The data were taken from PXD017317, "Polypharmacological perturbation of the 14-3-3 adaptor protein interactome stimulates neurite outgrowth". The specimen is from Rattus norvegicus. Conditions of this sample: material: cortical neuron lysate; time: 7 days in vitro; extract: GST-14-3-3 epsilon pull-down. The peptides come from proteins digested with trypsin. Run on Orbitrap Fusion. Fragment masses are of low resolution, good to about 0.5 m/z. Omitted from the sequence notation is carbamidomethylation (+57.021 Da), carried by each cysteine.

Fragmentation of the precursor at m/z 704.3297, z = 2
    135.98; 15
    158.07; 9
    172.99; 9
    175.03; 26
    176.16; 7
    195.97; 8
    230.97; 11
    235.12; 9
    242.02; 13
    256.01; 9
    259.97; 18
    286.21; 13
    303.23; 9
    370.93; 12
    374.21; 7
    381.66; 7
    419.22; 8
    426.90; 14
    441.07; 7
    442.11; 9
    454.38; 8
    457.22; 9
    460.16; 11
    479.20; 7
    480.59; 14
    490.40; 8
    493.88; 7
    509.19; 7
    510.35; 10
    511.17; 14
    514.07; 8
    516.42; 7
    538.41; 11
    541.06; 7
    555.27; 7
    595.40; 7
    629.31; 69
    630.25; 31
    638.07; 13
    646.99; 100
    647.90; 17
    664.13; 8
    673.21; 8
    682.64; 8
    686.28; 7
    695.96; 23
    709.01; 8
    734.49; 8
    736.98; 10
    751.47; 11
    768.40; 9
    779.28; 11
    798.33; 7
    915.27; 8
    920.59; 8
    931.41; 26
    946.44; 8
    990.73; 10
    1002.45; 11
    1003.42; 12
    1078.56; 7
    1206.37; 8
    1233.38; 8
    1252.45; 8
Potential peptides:
#1 DGSEAYRPGTAQR: 90%
Modifications: none
Precursor mass error: -6.4 ppm
Bonds covered: 9 of 12
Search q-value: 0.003
From protein: Serine/threonine-protein kinase MARK1 (Mark1, O08678)
Taxon: Rattus norvegicus
Neutral mass: 1406.645 Da
Residues whose order the peaks leave open: Y6-R7, P8-T10
Peak annotations: 135.98 -> Y immonium, 158.07 -> y1-NH3, 172.99 -> b2, 175.03 -> y1, 242.02 -> b3-H2O, 259.97 -> b3, 303.23 -> y2, 374.21 -> y3, 442.11 -> b5-H2O, 457.22 -> y4-H2O, 460.16 -> b5, 510.35 -> y9++, 629.31 -> y6, 630.25 -> y6 isotope, 646.99 -> y12++, 768.40 -> y7-NH3, 779.28 -> b7, 915.27 -> b9-H2O, 931.41 -> y8-NH3, 1002.45 -> y9-NH3, 1233.38 -> b12